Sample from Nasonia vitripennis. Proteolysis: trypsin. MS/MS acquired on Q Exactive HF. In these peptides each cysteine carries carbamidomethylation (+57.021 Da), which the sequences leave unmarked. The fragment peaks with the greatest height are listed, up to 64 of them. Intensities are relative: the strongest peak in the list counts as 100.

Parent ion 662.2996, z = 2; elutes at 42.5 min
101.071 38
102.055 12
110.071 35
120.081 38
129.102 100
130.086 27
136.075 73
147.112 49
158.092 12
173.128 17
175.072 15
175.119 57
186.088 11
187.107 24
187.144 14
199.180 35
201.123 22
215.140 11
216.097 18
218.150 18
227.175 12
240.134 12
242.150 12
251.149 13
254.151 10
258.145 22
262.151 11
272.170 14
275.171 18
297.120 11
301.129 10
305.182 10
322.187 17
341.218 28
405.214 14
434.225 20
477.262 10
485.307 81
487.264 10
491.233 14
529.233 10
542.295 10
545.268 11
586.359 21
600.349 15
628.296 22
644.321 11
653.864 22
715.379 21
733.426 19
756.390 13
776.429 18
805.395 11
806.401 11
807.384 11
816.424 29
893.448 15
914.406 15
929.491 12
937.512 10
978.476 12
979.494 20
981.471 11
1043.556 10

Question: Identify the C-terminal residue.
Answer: Lysine (K)

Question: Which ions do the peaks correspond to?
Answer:
147.112	y1 +K
275.171	y2 +Q
485.307	y4 +PL
586.359	y5 +T
733.426	y6 +F
893.448	y7 +C
129.102	y1-H2O
130.086	y1-NH3
258.145	y2-NH3
175.072	a2
101.071	immonium Q
120.081	immonium F

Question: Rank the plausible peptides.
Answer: DSNNCFTPLQK (prob. 90%)